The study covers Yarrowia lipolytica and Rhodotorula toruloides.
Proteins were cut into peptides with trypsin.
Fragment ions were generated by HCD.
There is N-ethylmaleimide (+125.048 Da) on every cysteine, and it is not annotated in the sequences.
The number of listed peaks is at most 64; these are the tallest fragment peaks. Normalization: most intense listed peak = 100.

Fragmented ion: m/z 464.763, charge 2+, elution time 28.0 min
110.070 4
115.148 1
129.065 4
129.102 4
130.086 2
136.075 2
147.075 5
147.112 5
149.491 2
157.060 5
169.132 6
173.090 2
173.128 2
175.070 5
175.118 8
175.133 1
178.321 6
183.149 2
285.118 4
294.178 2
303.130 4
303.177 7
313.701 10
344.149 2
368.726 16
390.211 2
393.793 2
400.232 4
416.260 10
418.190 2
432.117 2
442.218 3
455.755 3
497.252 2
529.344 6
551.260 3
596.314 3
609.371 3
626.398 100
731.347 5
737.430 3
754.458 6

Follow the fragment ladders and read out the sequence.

A precursor at m/z 464.763 with charge 2+ means a neutral mass of 927.511 Da.

y fragments, read from the C-terminus, starting with one water and one proton (19.018):
y1 175.118: +156.100 = R
y2 303.177: +128.059 = Q
y3 416.260: +113.083 = L/I
y4 529.344: +113.084 = L/I
y5 626.398: +97.054 = P
y6 754.458: +128.060 = Q
The last y ion falls 174.06 short of MH+, which corresponds to tentatively S + S

b ladder, read from the N-terminal end, beginning with a proton (1.007):
b2 175.070: +174.063 = tentatively S + S
b3 303.130: +128.060 = Q

Partial sequence: {174.063}QPLLQR. L stands for leucine or isoleucine, which have the same mass.

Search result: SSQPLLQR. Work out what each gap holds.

174.063 Da is SS, whose residues add up to 174.064.
Total: 927.514 Da calculated, 927.511 Da from the precursor.

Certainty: high, 99%
Peak identities:
| m/z | ion |
|---|---|
| 147.08 | a2 |
| 157.06 | b2-H2O |
| 175.07 | b2 |
| 175.12 | y1 |
| 285.12 | b3-H2O |
| 303.13 | b3 |
| 303.18 | y2 |
| 313.70 | y5^2 |
| 416.26 | y3 |
| 455.76 | prec-H2O^2 |
| 529.34 | y4 |
| 609.37 | y5-NH3 |
| 626.40 | y5 |
| 737.43 | y6-NH3 |
| 754.46 | y6 |